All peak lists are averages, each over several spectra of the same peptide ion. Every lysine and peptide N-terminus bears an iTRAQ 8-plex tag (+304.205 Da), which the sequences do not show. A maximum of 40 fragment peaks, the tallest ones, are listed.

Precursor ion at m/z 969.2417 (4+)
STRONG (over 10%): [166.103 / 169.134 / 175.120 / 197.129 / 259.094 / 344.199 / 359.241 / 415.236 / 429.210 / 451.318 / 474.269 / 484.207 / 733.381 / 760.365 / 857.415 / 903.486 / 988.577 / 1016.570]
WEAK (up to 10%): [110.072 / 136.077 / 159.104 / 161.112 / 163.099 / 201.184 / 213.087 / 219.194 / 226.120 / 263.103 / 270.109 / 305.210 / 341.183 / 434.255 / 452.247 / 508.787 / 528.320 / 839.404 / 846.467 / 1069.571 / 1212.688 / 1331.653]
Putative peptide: EANNLGIPVFAIVDTNSDPDGVDFVIPGNDDAIR
Reliability: strong
Could also be: n/a
Modifications: only the fixed ones
Protein match: Small ribosomal subunit protein uS2 (rpsB, P0A7V0)
Protein positions: 175-208
Taxon: Escherichia coli
Fragment matches: 857.415 -> y8 | 1016.570 -> b7 | 903.486 -> b6 | 197.129 -> internal PV | 415.236 -> internal PVFA | 344.199 -> internal PVF | 169.134 -> internal PV-CO | 429.210 -> y8(2+) | 484.207 -> internal PDGVD | 175.120 -> y1 | 359.241 -> y3 | 733.381 -> b4 | 760.365 -> y7 | 474.269 -> y4 | 988.577 -> a7 | 846.467 -> b5 | 270.109 -> internal PDG | 434.255 -> b1 | 528.320 -> internal PVFAI | 1069.571 -> y10 | 213.087 -> internal DP | 1331.653 -> y12 | 839.404 -> y8-H2O | 1212.688 -> b9 | 305.210 -> intact tag | 263.103 -> internal DF

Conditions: Sample species: Escherichia coli. Fragmented using HCD.